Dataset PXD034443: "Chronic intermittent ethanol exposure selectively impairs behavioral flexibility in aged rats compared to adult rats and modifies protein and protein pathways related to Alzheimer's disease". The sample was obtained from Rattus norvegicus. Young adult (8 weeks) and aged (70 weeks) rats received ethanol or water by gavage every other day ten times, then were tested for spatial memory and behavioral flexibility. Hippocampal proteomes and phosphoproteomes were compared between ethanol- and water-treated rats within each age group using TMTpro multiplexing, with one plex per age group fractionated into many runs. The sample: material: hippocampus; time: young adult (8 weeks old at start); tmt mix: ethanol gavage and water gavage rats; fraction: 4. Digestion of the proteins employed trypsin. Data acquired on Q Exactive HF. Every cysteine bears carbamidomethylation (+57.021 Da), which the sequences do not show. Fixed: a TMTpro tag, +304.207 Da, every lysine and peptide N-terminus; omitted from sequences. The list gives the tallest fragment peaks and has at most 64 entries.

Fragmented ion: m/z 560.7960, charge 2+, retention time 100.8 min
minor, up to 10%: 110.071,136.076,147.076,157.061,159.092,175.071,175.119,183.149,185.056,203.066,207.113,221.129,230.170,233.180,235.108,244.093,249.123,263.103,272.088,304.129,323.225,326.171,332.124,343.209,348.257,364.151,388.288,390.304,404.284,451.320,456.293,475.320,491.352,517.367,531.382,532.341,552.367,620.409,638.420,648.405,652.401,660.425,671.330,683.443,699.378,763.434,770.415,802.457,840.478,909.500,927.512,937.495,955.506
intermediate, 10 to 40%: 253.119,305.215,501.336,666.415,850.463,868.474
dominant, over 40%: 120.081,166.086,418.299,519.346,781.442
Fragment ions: 166.086 = y1+ | 253.119 = y2+ | 418.299 = b1+ | 519.346 = b2+ | 666.415 = b3+ | 781.442 = b4+ | 868.474 = b5+ | 955.506 = b6+ | 235.108 = y2-H2O+ | 501.336 = b2-H2O+ | 648.405 = b3-H2O+ | 763.434 = b4-H2O+ | 850.463 = b5-H2O+ | 937.495 = b6-H2O+ | 390.304 = a1+ | 491.352 = a2+ | 638.420 = a3+ | 840.478 = a5+ | 927.512 = a6+ | 147.076 = int(SS-CO) | 157.061 = int(SS-H2O) | 175.071 = int(SS) | 185.056 = int(DS-H2O) | 203.066 = int(DS) | 221.129 = int(TF-CO) | 249.123 = int(TF) | 263.103 = int(FD) | 364.151 = int(TFD) | 120.081 = Imm-F | 305.215 = whole tag
Peptide candidates:
#1 LTFDSSF - very strong, 99%
Molecular formula: C46[13C]7H78N8[15N]2O16; Calculated mass: 1119.5773 Da; Explained intensity: 81%; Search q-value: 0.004; Protein match: Non-selective voltage-gated ion channel VDAC1 (Vdac1, Q9Z2L0); Protein positions: 97-103; Protein's organism: Rattus norvegicus; Residues whose order the peaks leave open: none